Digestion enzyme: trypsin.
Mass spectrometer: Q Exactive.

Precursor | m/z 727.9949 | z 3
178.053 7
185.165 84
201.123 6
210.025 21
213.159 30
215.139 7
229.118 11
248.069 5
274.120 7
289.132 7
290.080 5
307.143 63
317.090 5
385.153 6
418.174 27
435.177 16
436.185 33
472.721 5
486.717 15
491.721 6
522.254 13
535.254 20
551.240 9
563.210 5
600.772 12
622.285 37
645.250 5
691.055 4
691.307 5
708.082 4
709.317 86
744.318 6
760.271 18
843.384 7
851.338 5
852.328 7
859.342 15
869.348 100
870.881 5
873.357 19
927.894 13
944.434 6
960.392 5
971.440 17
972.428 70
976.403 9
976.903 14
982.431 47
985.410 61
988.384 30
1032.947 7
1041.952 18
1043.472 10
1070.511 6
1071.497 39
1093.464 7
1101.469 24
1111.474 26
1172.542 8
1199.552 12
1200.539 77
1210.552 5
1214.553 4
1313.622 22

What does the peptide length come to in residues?
18 residues in total.

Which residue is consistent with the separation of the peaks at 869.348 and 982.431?
Subtraction gives 113.083, which matches the residue mass of leucine or isoleucine (L/I) (113.084).

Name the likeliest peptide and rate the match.
VLN(deam)DRDEEVELC(cam)SSVEC(cam)K (98%)

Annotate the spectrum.
m/z 185.165: a2
m/z 201.123: LN(deam)-CO internal
m/z 213.159: b2
m/z 229.118: LN(deam) internal
m/z 248.069: C(cam)S internal
m/z 274.120: LC(cam) internal
m/z 289.132: y2-H2O
m/z 290.080: EC(cam) internal
m/z 307.143: y2
m/z 418.174: y3-H2O
m/z 435.177: y7++
m/z 436.185: y3
m/z 486.717: b8++
m/z 491.721: y8++
m/z 535.254: y4
m/z 600.772: b10++
m/z 622.285: y5
m/z 691.307: y6-H2O
m/z 709.317: y6
m/z 843.384: b7
m/z 851.338: y7-H2O
m/z 852.328: y7-NH3
m/z 869.348: y7
m/z 927.894: y15++
m/z 944.434: a8
m/z 972.428: b8
m/z 976.403: y16-H2O++
m/z 976.903: y16-NH3++
m/z 982.431: y8
m/z 985.410: y16++
m/z 1032.947: y17-H2O++
m/z 1041.952: y17++
m/z 1071.497: b9
m/z 1093.464: y9-H2O
m/z 1111.474: y9
m/z 1172.542: a10
m/z 1200.539: b10
m/z 1210.552: y10
m/z 1313.622: b11

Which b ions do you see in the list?
b2, b7, b8, b9, b10 and b11.

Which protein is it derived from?
Clustered mitochondria protein homolog (CLUH, O75153, Homo sapiens), residues 535 to 552; number of other genes with the same peptide: 1.